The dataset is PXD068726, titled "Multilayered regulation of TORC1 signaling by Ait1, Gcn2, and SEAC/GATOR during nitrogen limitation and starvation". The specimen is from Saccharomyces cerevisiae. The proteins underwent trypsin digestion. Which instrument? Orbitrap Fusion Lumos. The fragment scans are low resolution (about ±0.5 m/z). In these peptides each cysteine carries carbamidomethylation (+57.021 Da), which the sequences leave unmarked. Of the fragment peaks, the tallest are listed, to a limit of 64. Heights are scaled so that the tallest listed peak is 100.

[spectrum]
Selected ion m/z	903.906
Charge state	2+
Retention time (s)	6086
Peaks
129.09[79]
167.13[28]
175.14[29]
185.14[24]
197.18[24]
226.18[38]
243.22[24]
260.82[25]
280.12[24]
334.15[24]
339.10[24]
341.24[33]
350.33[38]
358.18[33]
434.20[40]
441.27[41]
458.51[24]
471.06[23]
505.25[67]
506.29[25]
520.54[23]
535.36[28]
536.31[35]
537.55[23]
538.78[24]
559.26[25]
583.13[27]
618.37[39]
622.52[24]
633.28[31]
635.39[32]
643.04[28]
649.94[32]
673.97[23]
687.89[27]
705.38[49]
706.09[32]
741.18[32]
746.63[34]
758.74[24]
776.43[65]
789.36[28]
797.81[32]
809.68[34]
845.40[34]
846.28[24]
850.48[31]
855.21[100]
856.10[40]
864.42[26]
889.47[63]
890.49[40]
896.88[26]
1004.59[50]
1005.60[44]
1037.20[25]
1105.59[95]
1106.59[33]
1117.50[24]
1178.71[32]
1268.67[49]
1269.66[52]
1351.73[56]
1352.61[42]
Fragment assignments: 434.20 = y4, 505.25 = y5 +A, 618.37 = y6 +I, 776.43 = y8 +AS, 889.47 = y9 +L, 1004.59 = y10 +D, 1105.59 = y11 +T, 1268.67 = y12 +Y, 243.22 = b2 +KN, 358.18 = b3 +D, 1351.73 = y13-H3PO4, 226.18 = b2-NH3, 341.24 = b3-NH3, 441.27 = b4-H3PO4, 705.38 = y7 or b6-H3PO4, 855.21 = prec-H3PO4^2, 506.29 = y5 13C, 890.49 = y9 13C, 1106.59 = y11 13C, 1352.61 = y13-H3PO4 13C
First choice: KNDT[+79.9663]YTDLASIASGRD
Certainty: high, 90%
Also possible: KNDTYT[+79.9663]DLASIASGRD [very low, 5%]
The doubt is over which residue is modified.
Theoretical neutral mass: 1805.7833 Da
Intensity explained: 43%
Bond coverage: 10 of 15
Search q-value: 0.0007
Taxon: Saccharomyces cerevisiae
Measured neutral mass: 1805.797 Da